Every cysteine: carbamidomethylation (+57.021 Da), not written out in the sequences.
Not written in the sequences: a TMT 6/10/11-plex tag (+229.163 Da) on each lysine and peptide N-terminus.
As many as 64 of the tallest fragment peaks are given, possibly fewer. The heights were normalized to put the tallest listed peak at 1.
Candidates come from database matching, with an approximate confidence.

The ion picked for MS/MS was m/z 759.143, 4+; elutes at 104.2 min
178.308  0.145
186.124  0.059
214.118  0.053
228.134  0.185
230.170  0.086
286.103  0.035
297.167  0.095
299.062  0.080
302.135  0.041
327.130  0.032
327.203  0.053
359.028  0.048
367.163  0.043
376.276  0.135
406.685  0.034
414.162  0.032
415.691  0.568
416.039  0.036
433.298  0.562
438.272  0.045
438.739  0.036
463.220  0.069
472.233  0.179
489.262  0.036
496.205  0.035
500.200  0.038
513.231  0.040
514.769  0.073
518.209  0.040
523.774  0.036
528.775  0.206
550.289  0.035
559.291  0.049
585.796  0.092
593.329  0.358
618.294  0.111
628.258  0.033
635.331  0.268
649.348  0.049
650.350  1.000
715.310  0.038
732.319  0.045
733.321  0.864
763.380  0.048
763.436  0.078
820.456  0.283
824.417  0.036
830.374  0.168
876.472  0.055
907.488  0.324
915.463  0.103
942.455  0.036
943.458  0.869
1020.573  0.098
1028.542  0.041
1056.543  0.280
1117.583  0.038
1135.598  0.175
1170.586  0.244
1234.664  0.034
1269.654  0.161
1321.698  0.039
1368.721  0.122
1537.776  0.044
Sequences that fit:
  DGTDDPLLNVVQSESVDLSGLGCGK | 0.99
PTMs: only the fixed ones; Formula: C122[13C]8H215N31[15N]2O47S; Monoisotopic mass: 3032.5378 Da; Measured neutral mass: 3032.543 Da; Order not shown by the fragments: D1-D4, S13-E14
Explained peaks: NV-CO internal at 186.12, NV internal at 214.12, LN internal at 228.13, tag ion at 230.17, y3^2 at 297.17, SVD internal at 302.14, LNV internal at 327.20, y1 at 376.28, y2 at 433.30, PLLN internal at 438.27, y3 at 593.33, b4 at 618.29, y4 at 650.35, b5-H2O at 715.31, b5 at 733.32, y5 at 763.44, y6 at 820.46, y14-H2O^2 at 824.42, b6 at 830.37, y7 at 907.49, a7 at 915.46, b7 at 943.46, y8 at 1020.57, a8 at 1028.54, b8 at 1056.54, y9-H2O at 1117.58, y9 at 1135.60, b9 at 1170.59, y10 at 1234.66, b10 at 1269.65, y11 at 1321.70, b11 at 1368.72, y13 at 1537.78

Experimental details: The sample comes from Arabidopsis thaliana. Conditions of this sample: strain: Col-4; material: seedlings; genotype: wild type; medium: half-strength Murashige and Skoog, 1% sucrose, agar; fraction: 5. Peptides were generated by digestion with trypsin. Spectra from Orbitrap Fusion Lumos, fragmentation method HCD.